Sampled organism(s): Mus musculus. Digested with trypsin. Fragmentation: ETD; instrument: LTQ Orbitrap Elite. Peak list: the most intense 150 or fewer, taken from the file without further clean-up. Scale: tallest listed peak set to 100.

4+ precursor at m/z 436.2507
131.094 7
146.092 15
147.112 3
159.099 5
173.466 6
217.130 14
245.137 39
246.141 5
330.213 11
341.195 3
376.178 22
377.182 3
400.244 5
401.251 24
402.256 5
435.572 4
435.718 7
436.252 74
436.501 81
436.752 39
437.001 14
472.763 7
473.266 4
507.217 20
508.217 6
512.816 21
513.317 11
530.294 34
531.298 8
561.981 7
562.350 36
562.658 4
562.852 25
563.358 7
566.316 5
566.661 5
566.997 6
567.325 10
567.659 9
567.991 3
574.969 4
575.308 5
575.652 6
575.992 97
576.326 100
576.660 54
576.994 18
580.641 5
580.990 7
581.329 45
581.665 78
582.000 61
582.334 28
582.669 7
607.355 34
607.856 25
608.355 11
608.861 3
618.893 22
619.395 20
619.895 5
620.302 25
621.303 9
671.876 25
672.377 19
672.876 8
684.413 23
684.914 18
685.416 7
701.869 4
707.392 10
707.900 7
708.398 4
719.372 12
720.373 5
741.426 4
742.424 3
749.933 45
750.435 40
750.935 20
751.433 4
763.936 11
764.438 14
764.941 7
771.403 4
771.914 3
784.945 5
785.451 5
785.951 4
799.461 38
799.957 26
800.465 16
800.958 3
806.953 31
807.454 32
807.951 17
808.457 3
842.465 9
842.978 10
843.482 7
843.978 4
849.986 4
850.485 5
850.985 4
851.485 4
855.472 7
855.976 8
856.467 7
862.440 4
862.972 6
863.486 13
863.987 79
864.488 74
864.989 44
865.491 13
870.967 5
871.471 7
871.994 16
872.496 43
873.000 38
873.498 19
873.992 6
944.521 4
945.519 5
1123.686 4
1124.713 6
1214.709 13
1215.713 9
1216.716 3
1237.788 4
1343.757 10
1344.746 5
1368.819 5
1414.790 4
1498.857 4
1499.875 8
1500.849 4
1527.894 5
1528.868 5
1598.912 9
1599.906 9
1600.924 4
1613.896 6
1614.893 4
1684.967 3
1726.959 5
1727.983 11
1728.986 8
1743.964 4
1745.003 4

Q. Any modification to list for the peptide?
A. No modification to report.

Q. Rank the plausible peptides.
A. QAIAERIKPVLMMNK
Confidence: very high
Could also be: none

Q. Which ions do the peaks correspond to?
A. 147.112 = y1 +K, 131.094 = z1 +K, 245.137 = z2 +N, 376.178 = z3 +M, 507.217 = z4 +M, 620.302 = z5 +L, 719.372 = z6 +V, 944.521 = z8 +KP, 472.763 = z8++, 607.355 = z10++ +RI, 671.876 = z11++ +E, 707.392 = z12++ +A, 763.936 = z13++ +I, 799.461 = z14++ +A, 146.092 = c1 +Q, 217.130 = c2 +A, 330.213 = c3 +I, 401.251 = c4 +A, 530.294 = c5 +E, 400.244 = c7++ +RI, 512.816 = c9++ +KP, 1123.686 = c10 +V, 618.893 = c11++ +L, 684.413 = c12++ +M, 1498.857 = c13 +M, 749.933 = c13++, 806.953 = c14++ +N, 1214.709 = z10+H, 1343.757 = z11+H, 1414.790 = z12+H, 1598.912 = z14+H, 436.252 = prec++++, 581.329 = prec+++, 246.141 = z2 iso1, 377.182 = z3 iso1, 402.256 = c4 iso1, 436.501 = prec++++ iso1, 436.752 = prec++++ iso2, 437.001 = prec++++ iso3, 473.266 = z8++ iso1, 508.217 = z4 iso1, 513.317 = c9++ iso1, 531.298 = c5 iso1, 581.665 = prec+++ iso1, 582.000 = prec+++ iso2, 582.334 = prec+++ iso3, 607.856 = z10++ iso1, 608.355 = z10++ iso2, 608.861 = z10++ iso3, 619.395 = c11++ iso1, 619.895 = c11++ iso2, 621.303 = z5 iso1, 672.377 = z11++ iso1, 672.876 = z11++ iso2, 684.914 = c12++ iso1, 685.416 = c12++ iso2, 707.900 = z12++ iso1, 708.398 = z12++ iso2, 720.373 = z6 iso1, 750.435 = c13++ iso1, 750.935 = c13++ iso2, 751.433 = c13++ iso3, 764.438 = z13++ iso1, 764.941 = z13++ iso2, 799.957 = z14++ iso1, 800.465 = z14++ iso2, 807.454 = c14++ iso1, 807.951 = c14++ iso2, 808.457 = c14++ iso3, 945.519 = z8 iso1, 1215.713 = z10+H iso1, 1216.716 = z10+H iso2, 1599.906 = z14+H iso1

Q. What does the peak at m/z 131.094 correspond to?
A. Assignment for m/z 131.094: z1, i.e. the last residue (K), charge 1+.